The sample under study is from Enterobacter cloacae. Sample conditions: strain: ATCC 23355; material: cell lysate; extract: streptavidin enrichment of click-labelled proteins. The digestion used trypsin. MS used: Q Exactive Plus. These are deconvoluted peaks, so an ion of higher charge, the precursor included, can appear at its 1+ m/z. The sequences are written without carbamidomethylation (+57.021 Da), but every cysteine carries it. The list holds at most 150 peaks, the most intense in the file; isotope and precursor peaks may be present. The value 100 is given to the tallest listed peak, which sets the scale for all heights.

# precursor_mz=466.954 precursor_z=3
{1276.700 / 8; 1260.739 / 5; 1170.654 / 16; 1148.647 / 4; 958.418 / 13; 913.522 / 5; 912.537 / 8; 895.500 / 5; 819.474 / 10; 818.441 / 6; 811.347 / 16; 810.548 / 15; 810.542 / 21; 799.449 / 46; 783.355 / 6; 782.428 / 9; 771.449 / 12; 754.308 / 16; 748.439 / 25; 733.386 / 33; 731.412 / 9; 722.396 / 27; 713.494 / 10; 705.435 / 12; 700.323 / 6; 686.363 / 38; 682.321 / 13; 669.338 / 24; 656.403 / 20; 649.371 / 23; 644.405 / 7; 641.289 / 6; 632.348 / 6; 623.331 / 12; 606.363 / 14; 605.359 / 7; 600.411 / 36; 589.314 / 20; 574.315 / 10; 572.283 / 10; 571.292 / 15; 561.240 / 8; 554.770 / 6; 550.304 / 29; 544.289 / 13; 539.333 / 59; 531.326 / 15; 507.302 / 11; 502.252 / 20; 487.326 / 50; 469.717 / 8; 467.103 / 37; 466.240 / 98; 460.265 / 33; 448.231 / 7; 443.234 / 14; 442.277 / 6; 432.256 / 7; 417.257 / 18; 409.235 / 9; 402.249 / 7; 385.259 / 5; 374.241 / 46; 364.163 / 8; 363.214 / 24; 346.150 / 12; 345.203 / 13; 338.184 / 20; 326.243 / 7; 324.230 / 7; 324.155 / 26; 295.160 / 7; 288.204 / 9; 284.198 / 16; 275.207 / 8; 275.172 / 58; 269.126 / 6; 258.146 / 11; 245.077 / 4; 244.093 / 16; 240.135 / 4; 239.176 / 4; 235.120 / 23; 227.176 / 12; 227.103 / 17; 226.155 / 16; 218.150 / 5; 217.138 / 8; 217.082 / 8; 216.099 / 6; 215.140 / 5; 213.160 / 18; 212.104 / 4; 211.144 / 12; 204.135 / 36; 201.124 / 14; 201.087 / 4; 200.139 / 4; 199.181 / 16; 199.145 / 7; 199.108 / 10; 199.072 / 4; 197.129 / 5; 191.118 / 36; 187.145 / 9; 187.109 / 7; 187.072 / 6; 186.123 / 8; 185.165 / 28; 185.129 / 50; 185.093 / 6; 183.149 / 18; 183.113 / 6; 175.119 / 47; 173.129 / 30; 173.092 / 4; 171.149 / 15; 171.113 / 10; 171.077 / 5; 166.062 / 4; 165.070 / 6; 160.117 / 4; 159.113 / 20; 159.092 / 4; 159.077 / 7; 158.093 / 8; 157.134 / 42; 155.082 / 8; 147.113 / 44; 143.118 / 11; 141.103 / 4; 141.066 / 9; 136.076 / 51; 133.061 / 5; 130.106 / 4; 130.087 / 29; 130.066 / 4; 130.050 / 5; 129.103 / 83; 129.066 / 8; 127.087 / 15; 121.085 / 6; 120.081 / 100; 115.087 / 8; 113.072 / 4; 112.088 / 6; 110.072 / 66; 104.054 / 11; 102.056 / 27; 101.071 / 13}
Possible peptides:
* KPHPEPLLLVAGK (0.99)
Bonds covered: 11 of 12
Identified fragments: y1+ 147.113 | y2+ 204.135 | y3+ 275.172 | y4+ 374.241 | y5+ 487.326 | y6+ 600.411 | y7+ 713.494 | y8+ 810.548 | b2+ 226.155 | b3+ 363.214 | b4+ 460.265 | b5+ 589.314 | b5++ 295.160 | b6+ 686.363 | b7+ 799.449 | b8+ 912.537 | y1-H2O+ 129.103 | y1-NH3+ 130.087 | y2-H2O+ 186.123 | y2-NH3+ 187.109 | y3-NH3+ 258.146 | b3-H2O+ 345.203 | b5-NH3+ 572.283 | b6-NH3+ 669.338 | b7-NH3+ 782.428 | b8-NH3+ 895.500 | a7+ 771.449 | internal LVA 284.198 | internal PEP 324.155 | internal PLL 324.230 | internal LLV 326.243 | internal HPE-H2O 346.150 | internal HPE 364.163 | immonium E 102.056 | immonium H 110.072